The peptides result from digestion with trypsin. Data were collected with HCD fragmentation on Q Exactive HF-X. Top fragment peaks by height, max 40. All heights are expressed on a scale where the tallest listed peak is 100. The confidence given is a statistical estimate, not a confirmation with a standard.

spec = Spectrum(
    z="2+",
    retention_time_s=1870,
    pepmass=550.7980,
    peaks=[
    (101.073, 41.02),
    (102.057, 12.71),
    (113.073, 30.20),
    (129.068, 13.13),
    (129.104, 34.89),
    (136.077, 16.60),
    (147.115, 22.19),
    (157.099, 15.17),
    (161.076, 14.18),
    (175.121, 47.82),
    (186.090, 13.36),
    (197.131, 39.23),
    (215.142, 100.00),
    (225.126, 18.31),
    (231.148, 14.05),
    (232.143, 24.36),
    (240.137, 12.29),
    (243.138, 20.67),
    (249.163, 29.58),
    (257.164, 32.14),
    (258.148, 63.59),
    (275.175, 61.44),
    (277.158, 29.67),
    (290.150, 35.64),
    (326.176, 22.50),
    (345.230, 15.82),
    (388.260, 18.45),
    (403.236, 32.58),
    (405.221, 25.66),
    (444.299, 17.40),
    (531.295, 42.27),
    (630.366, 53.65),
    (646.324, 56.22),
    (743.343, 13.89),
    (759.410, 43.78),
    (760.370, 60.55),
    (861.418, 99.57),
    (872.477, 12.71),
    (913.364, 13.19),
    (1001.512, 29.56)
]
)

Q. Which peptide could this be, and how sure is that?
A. VGGQEGEVIGR
P(correct): 0.99

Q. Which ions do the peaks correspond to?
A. 175.121 [y1] | 232.143 [y2] | 345.230 [y3] | 444.299 [y4] | 630.366 [y6] | 759.410 [y7] | 1001.512 [y10] | 157.099 [b2] | 129.104 [a2] | 101.073 [immonium Q] | 102.057 [immonium E]

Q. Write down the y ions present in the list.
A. y1, y2, y3, y4, y6, y7 and y10.

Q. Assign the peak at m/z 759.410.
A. m/z 759.410 represents y7, namely the last 7 residues (EGEVIGR), charge 1+.